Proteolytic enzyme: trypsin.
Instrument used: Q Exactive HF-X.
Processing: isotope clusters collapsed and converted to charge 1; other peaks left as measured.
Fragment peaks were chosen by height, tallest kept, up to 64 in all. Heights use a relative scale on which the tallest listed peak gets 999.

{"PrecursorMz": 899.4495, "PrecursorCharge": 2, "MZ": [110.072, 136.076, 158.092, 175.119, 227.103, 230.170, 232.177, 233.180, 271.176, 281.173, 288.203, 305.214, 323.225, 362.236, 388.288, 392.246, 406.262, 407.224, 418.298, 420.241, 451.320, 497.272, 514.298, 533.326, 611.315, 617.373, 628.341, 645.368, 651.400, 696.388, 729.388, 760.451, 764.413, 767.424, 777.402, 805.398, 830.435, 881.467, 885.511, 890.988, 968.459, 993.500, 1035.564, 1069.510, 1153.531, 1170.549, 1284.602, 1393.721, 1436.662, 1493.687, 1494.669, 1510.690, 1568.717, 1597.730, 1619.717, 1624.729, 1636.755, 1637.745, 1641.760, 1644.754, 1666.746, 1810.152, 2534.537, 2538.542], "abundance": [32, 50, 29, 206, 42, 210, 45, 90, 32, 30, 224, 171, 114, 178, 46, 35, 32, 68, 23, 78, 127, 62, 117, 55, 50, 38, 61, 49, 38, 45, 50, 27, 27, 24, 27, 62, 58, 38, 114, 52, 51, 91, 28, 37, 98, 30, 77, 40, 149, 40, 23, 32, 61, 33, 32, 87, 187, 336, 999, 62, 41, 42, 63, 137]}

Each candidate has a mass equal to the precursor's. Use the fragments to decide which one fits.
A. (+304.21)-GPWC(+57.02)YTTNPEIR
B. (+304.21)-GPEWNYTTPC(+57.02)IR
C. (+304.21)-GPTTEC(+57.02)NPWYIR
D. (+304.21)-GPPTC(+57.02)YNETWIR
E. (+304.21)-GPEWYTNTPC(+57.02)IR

Option A. Count the b and y ions that match: 17 for A, 5 for B, 5 for C, 5 for D and 5 for E.

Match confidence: 0.99
Peak identities: 288.203 (y2); 175.119 (y1); 362.236 (b1); 305.214 (tag ion); 1436.662 (y11); 514.298 (y4); 1153.531 (y9); 993.500 (y8); 1284.602 (b8); 805.398 (b4); 497.272 (y4-NH3); 628.341 (y5); 830.435 (y7); 968.459 (b5); 136.076 (Imm-Y); 729.388 (y6); 611.315 (y5-NH3); 645.368 (b3); 617.373 (a3); 1069.510 (b6); 271.176 (y2-NH3); 1510.690 (b10); 1170.549 (b7); 158.092 (y1-NH3); 777.402 (a4)